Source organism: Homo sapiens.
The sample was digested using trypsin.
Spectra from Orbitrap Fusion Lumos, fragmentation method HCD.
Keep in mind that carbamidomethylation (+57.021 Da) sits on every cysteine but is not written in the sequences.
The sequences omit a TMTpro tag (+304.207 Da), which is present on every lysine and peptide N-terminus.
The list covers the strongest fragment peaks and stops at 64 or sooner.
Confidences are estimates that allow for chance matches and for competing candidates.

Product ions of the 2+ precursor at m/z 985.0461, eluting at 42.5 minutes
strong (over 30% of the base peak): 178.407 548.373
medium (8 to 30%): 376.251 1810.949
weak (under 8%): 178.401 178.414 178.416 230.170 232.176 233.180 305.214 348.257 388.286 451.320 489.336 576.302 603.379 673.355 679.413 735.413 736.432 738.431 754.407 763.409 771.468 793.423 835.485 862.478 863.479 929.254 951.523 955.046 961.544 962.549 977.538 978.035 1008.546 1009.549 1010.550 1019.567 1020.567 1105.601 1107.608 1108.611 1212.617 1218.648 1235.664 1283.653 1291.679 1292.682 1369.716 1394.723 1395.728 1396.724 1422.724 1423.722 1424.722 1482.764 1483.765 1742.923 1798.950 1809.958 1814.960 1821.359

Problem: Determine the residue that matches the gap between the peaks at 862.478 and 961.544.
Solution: The distance between the peaks is 99.066, which fits the residue mass of valine (V), 99.068.

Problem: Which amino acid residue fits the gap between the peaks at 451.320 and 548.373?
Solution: The distance between the peaks is 97.053, which fits the residue mass of proline (P), 97.053.

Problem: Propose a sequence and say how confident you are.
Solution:
#1 ALNCVVGSQGMPK, probability 99%

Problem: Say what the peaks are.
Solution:
* 305.214 = tag ion
* 348.257 = a1
* 376.251 = b1
* 451.320 = y1
* 489.336 = b2
* 548.373 = y2
* 603.379 = b3
* 679.413 = y3
* 735.413 = a4
* 736.432 = y4
* 763.409 = b4
* 862.478 = b5
* 863.479 = b5+i
* 951.523 = y6
* 961.544 = b6
* 1008.546 = y7
* 1009.549 = y7+i
* 1010.550 = y7+2i
* 1105.601 = b8
* 1107.608 = y8
* 1108.611 = y8+i